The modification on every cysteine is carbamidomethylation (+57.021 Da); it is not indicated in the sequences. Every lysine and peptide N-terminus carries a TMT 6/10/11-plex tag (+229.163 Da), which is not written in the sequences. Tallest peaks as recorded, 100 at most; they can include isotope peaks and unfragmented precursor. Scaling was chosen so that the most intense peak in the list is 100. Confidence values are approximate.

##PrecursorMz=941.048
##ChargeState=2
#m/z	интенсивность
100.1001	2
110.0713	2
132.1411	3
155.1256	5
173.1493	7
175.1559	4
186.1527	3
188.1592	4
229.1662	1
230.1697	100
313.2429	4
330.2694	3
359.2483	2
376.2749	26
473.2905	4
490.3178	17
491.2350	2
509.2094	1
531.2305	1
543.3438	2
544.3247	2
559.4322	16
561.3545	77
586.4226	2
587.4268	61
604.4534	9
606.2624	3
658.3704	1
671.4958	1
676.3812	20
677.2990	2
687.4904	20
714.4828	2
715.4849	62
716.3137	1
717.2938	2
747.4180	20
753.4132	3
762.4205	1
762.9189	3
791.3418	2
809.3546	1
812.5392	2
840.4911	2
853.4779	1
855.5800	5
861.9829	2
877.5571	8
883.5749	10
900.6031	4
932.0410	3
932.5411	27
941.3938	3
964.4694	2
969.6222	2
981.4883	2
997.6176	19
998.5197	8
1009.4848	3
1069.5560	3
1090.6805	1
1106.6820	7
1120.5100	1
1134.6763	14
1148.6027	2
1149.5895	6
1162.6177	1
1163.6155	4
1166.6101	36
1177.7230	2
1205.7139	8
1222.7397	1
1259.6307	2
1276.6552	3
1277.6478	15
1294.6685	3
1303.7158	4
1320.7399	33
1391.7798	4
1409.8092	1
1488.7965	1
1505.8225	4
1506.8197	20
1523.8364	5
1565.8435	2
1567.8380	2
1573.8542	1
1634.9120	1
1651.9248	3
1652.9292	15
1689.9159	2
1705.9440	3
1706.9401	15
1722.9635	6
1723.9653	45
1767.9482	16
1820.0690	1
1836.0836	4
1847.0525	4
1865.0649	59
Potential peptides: {"KQPANHADANK": "99%"}
Mods: only the fixed ones
Molecular formula: C73[13C]12H140N21[15N]3O23
Monoisotopic mass: 1880.0837 Da
Backbone bonds with an ion: 10 of 10
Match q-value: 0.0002
Measured neutral mass: 1880.081 Da
Residues the ladder does not order: none
Peak identities: 110.0713 imm. H, 230.1697 cleaved tag, 359.2483 y1-NH3, 376.2749 y1, 473.2905 y2-NH3, 490.3178 y2, 491.2350 int(PANHA), 543.3438 y3-H2O, 544.3247 y3-NH3, 559.4322 a1, 561.3545 y3, 587.4268 b1, 606.2624 int(PANHAD), 658.3704 y4-H2O, 676.3812 y4, 687.4904 a2, 715.4849 b2, 747.4180 y5, 753.4132 b10 2+, 812.5392 b3, 855.5800 a4, 883.5749 b4, 932.0410 precursor-H2O 2+, 932.5411 precursor-NH3 2+, 969.6222 a5, 981.4883 y7-NH3, 997.6176 b5, 998.5197 y7, 1069.5560 y8, 1106.6820 a6, 1134.6763 b6, 1148.6027 y9-H2O, 1149.5895 y9-NH3, 1166.6101 y9, 1177.7230 a7, 1205.7139 b7, 1276.6552 y10-H2O, 1277.6478 y10-NH3, 1294.6685 y10, 1303.7158 b8-NH3, 1320.7399 b8, 1391.7798 b9, 1488.7965 b10-NH3, 1505.8225 b10

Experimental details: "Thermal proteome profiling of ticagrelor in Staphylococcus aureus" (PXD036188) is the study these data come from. The material is from Staphylococcus aureus. Conditions of this sample: tmt mix: ticagrelor doses and temperatures (2D thermal proteome profiling). Peptides were produced with trypsin as the protease. Which instrument? Q Exactive.